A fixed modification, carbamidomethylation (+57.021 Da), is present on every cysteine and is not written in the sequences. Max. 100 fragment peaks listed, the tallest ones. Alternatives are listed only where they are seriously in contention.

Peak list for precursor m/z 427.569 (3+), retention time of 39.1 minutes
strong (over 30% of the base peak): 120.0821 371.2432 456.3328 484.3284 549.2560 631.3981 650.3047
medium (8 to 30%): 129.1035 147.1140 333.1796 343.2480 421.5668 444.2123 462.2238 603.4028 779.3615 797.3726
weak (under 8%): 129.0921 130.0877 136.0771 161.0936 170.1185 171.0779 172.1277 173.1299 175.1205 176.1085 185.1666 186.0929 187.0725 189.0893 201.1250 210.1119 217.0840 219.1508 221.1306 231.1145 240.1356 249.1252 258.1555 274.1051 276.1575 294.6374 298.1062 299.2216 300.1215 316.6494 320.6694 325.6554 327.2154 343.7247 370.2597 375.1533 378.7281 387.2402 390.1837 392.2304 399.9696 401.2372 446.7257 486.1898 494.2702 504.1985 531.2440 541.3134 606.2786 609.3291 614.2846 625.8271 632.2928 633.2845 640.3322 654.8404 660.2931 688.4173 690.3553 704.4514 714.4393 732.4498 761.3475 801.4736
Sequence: RTLLFTSEGEK (confident)
PTMs: none
Theoretical neutral mass: 1279.6772 Da
Matched intensity: 90%
Bonds covered: 9 of 10
Neutral mass: 1279.685 Da
Explained peaks: {"imm(F)": 120.0821, "y1-H2O": 129.1035, "y1-NH3": 130.0877, "y1": 147.1140, "TS-CO internal": 161.0936, "TS-H2O internal": 171.0779, "EG internal": 187.0725, "TS internal": 189.0893, "SE internal": 217.0840, "FT-CO internal": 221.1306, "FT-H2O internal": 231.1145, "FT internal": 249.1252, "b2": 258.1555, "SEG internal": 274.1051, "y2": 276.1575, "y6-H2O++": 316.6494, "y6++": 325.6554, "y3": 333.1796, "a3": 343.2480, "b3": 371.2432, "TSEG internal": 375.1533, "y7-H2O++": 390.1837, "b7-H2O++": 401.2372, "parent-H2O+++": 421.5668, "y4-H2O": 444.2123, "y8-H2O++": 446.7257, "a4": 456.3328, "y4": 462.2238, "b4": 484.3284, "b9-H2O++": 494.2702, "y5-H2O": 531.2440, "y5": 549.2560, "a5": 603.4028, "b5": 631.3981, "y6-H2O": 632.2928, "y6": 650.3047, "a6": 704.4514, "b6-H2O": 714.4393, "b6": 732.4498, "y7-H2O": 779.3615, "y7": 797.3726, "b7-H2O": 801.4736}

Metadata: Sample from Homo sapiens. Fragmented using HCD.